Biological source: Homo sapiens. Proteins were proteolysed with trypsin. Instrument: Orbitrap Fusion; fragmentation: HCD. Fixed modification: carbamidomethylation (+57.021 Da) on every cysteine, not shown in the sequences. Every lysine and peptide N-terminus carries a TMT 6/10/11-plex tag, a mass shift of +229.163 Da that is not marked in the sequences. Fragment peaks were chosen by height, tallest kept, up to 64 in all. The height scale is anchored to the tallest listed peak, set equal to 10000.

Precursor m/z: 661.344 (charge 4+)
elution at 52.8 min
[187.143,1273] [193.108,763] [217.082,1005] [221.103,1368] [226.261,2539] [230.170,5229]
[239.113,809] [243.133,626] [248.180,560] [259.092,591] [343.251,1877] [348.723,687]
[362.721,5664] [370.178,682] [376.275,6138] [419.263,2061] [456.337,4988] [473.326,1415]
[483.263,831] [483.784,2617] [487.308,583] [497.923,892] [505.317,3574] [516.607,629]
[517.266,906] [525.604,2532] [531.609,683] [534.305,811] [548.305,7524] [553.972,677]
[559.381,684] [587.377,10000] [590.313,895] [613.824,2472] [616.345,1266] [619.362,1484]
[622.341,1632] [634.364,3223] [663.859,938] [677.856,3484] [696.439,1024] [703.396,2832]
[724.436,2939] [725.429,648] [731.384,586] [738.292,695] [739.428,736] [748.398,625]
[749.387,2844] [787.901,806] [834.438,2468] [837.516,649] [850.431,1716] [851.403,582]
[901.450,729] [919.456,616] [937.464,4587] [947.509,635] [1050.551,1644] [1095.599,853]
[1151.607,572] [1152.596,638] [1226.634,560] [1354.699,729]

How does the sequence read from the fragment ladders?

For precursor m/z 661.344 and charge 4+: neutral mass 2641.347 Da.

From the C-terminus, the y series, with water plus one proton (19.018) as its origin:
y1 376.275: +357.257 = K(+229.16)
y2 505.317: +129.042 = E
y3 634.364: +129.047 = E
y4 749.387: +115.023 = D
y5 850.431: +101.044 = T
y6 937.464: +87.033 = S
y7 1050.551: +113.087 = L/I
y8 1151.607: +101.056 = T
Remainder from the last y ion to MH+: 1490.75 = residues left unassigned

b ions read from the N-terminal end; the starting point is a proton (1.007):
b1 343.251: +342.244 = L/I with the terminal +229.16
b2 456.337: +113.086 = L/I
b3 587.377: +131.040 = M
b4 724.436: +137.059 = H
b5 837.516: +113.080 = L/I
b7 1095.599: +258.083 = maybe E + E
b8 1226.634: +131.035 = M
b9 1354.699: +128.065 = Q

From b 1354.699, y 1151.607 and the neutral mass: 137.06 = H

That gives LLMHL{258.083}MQHTLSTDEEK; these steps do not settle the rest. Any L could be I.

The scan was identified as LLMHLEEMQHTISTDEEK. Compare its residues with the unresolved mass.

Gap 258.083 -> EE (258.085)
Peptide mass: 2641.350 Da (calculated).

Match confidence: almost certain
Marked peaks: 376.28 -> y1 | 505.32 -> y2 | 634.36 -> y3 | 749.39 -> y4 | 850.43 -> y5 | 937.46 -> y6 | 1050.55 -> y7 | 1151.61 -> y8 | 343.25 -> b1 | 456.34 -> b2 | 587.38 -> b3 | 724.44 -> b4 | 362.72 -> b4(2+) | 837.52 -> b5 | 419.26 -> b5(2+) | 483.78 -> b6(2+) | 1095.60 -> b7 | 548.31 -> b7(2+) | 1226.63 -> b8 | 613.82 -> b8(2+) | 1354.70 -> b9 | 677.86 -> b9(2+) | 497.92 -> b10(3+) | 531.61 -> b11(3+) | 487.31 -> y2-H2O | 616.35 -> y3-H2O | 731.38 -> y4-H2O | 919.46 -> y6-H2O | 517.27 -> y7-NH3(2+) | 787.90 -> b11-H2O(2+) | 559.38 -> a3 | 696.44 -> a4 | 217.08 -> TD internal | 221.10 -> HT-H2O internal | 239.11 -> HT internal | 243.13 -> LE internal | 259.09 -> EE internal | 230.17 -> cleaved tag